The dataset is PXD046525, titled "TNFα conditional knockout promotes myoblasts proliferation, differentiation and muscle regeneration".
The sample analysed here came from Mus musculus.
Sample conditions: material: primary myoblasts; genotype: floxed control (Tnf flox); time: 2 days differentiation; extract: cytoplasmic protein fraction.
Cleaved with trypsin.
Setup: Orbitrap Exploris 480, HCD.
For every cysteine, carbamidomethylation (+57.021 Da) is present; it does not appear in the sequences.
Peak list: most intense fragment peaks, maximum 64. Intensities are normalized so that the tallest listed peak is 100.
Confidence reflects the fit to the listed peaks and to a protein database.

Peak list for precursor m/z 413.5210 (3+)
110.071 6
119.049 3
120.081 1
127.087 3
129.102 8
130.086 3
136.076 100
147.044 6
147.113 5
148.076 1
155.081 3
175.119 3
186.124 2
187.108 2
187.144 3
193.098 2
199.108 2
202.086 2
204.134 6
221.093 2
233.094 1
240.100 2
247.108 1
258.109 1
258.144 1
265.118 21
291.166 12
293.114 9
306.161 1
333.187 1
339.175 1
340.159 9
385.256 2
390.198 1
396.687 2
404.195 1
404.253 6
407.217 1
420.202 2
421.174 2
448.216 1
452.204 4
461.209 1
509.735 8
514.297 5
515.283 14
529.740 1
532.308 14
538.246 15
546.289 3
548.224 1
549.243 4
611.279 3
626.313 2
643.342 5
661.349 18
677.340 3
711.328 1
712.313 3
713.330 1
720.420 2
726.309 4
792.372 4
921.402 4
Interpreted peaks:
127.087 → int. GP-CO
136.076 → Y immonium
155.081 → int. GP
175.119 → y1
193.098 → a2
221.093 → b2
258.144 → int. KE
306.161 → y2
339.175 → y5++
340.159 → y8+++
396.687 → y6++
420.202 → y3
452.204 → y7-H2O++
461.209 → y7++
509.735 → y8++
529.740 → y9-NH3++
538.246 → y9++
549.243 → y4
677.340 → y5
792.372 → y6
921.402 → y7
Best match: YGPEDKENMR
P(correct): 0.99
Mods: none
Error: +1.2 ppm
Explained intensity: 48%
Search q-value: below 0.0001
Observed mass: 1237.541 Da